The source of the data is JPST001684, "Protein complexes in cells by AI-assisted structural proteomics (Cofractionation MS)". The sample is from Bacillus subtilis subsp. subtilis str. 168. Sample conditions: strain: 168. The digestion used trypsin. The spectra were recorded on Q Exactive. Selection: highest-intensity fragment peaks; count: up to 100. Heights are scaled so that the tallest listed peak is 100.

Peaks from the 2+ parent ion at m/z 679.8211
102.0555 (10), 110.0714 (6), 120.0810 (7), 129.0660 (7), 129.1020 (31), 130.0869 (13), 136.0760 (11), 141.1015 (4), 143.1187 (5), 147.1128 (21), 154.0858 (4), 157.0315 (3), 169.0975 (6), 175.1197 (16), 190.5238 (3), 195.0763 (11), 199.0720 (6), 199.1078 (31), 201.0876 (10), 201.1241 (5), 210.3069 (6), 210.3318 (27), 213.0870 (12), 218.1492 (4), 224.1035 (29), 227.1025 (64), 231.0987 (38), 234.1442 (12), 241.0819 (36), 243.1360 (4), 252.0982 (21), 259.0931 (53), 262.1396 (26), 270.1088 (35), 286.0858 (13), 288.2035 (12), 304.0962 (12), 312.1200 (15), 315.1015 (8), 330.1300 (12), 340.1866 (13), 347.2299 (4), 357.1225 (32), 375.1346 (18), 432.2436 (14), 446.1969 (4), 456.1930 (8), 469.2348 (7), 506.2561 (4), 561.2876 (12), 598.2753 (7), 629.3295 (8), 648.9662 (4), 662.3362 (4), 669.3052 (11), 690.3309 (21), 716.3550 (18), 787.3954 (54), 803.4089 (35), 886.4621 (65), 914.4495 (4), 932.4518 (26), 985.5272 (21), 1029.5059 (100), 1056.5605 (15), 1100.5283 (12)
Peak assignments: 147.1128: y1 +K, 262.1396: y2 +D, 432.2436: y4 +AV, 561.2876: y5 +E, 690.3309: y6 +E, 803.4089: y7 +I, 932.4518: y8 +E, 1029.5059: y9 +P, 1100.5283: y10 +A, 259.0931: b2 +EE, 330.1300: b3 +A, 669.3052: b6 +PEI, 129.1020: y1-H2O, 130.0869: y1-NH3, 914.4495: y8-H2O, 506.2561: y9-H2O^2+, 241.0819: b2-H2O, 312.1200: b3-H2O, 102.0555: a1, 231.0987: a2, 340.1866: PEI internal
What it could be:
  EEAPEIEEAVDK 0.99
Precursor error: +2.0 ppm
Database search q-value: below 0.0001
Taxon: Bacillus subtilis
Precursor neutral mass: 1357.628 Da